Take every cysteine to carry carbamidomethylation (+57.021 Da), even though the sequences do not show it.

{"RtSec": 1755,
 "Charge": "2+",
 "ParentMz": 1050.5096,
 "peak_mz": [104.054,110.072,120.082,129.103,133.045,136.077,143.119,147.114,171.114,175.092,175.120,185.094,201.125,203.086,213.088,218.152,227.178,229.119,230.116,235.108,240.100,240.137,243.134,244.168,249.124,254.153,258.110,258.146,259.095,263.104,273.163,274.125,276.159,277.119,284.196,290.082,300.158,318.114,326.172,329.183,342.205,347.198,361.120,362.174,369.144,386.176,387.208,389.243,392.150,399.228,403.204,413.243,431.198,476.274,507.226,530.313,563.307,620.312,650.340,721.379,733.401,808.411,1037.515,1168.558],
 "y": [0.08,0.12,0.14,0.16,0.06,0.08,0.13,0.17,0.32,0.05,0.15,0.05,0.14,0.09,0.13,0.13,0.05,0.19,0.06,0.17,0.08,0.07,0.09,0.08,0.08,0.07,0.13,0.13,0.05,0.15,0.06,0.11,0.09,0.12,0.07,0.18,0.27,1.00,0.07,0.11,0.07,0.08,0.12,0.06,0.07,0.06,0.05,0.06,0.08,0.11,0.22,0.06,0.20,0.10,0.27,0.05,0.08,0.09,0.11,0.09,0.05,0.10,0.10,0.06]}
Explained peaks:
147.114 y1 +K
276.159 y2 +E
389.243 y3 +L
476.274 y4 +S
563.307 y5 +S
650.340 y6 +S
721.379 y7 +A
808.411 y8 +S
1037.515 y11 +GTA
1168.558 y12 +M
171.114 b2 +VA
284.196 b3 +L
399.228 b4 +D
129.103 y1-H2O
258.146 y2-H2O
143.119 a2
230.116 internal GTA
300.158 internal ALD
318.114 internal EMG
392.150 internal DFE
104.054 immonium M
120.082 immonium F
Candidates: {"VALDFEQEMGTASASSSLEK": 0.99}
Mods: none
Calculated mass: 2098.9729 Da
Bonds covered: 13 of 19
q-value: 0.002
Neutral mass: 2099.005 Da
Peptide ends: one end was not made by the enzyme
Order not shown by the fragments: V1-A2, F5-E8, G10-A12

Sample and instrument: Organisms in this study: Rattus norvegicus and Clonorchis sinensis. Experimental condition: time: adult stage. Digestion of the proteins employed trypsin. Recorded on LTQ Orbitrap Elite.